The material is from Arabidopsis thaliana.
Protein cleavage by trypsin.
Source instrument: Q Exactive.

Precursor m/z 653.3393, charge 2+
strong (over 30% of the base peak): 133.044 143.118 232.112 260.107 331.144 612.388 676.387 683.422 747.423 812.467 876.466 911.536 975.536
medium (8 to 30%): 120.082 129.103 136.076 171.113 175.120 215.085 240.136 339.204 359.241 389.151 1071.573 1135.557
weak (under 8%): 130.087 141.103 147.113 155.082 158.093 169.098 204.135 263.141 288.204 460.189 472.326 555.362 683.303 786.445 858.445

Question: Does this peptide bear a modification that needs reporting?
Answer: Yes. Modification entry: carbamidomethylation on C3 and oxidation on M8.

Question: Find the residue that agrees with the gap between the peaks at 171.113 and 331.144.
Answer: A residue mass of 160.031, that of cysteine (C) with carbamidomethylation, matches the observed gap of 160.031.

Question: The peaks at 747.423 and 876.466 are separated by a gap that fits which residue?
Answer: It works out to 129.043, which fits glutamate (E) (residue mass 129.043).

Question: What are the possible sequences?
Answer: AVC[+57.0215]VEAGM[+15.9949]LALR 0.99

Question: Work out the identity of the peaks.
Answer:
imm C(cam)	133.04
a2	143.12
y1-NH3	158.09
b2	171.11
y1	175.12
y2	288.20
b3	331.14
y3	359.24
int(C[+57.0215]VE)	389.15
int(C[+57.0215]VEA)	460.19
y4	472.33
y5-CH4SO	555.36
y6-CH4SO	612.39
y6	676.39
y7-CH4SO	683.42
y7	747.42
y8-CH4SO	812.47
y8-H2O	858.45
y8	876.47
y9-CH4SO	911.54
y9	975.54
y10-CH4SO	1071.57
y10	1135.56

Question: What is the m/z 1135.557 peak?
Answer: The ion at m/z 1135.557 is y10, corresponding to the last 10 residues (CVEAGMLALR), charge 1+.